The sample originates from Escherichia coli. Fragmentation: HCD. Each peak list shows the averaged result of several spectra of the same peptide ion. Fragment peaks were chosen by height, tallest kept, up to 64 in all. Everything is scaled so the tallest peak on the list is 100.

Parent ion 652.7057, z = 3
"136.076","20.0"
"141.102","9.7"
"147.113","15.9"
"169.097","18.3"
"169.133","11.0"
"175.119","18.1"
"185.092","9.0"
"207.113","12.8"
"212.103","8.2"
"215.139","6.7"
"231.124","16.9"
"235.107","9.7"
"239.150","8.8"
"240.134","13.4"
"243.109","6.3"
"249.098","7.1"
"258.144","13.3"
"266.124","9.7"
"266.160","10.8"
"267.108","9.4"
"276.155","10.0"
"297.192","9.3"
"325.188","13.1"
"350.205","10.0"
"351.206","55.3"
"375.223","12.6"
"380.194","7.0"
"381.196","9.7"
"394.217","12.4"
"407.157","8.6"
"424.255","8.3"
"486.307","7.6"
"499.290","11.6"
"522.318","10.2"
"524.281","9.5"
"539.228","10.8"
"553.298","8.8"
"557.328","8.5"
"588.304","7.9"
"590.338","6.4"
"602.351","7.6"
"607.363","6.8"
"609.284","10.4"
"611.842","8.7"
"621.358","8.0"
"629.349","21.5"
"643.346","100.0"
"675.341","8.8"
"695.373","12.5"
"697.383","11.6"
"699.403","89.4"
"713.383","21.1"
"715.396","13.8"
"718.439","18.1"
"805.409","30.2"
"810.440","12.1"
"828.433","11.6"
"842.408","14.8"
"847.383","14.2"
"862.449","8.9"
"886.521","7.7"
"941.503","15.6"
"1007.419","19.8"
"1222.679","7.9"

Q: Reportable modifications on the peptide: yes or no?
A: Yes. On the peptide: oxidation on Q11.

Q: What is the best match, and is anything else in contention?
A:
1. KHQKPVPALNQ(+15.99)PGGIVEK - high, 99%

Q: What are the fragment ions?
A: 147.113 -> y1, 212.103 -> internal PGG, 258.144 -> y2-H2O, 266.160 -> b2, 276.155 -> y2, 325.188 -> internal PGGI, 350.205 -> y7^2+, 351.206 -> b6-NH3^2+, 375.223 -> y3, 394.217 -> b3, 424.255 -> internal PGGIV, 522.318 -> b4, 553.298 -> internal PGGIVE, 557.328 -> b10^2+, 602.351 -> y6, 629.349 -> b11^2+, 697.383 -> b13-H2O^2+, 699.403 -> y7, 718.439 -> b6, 886.521 -> b8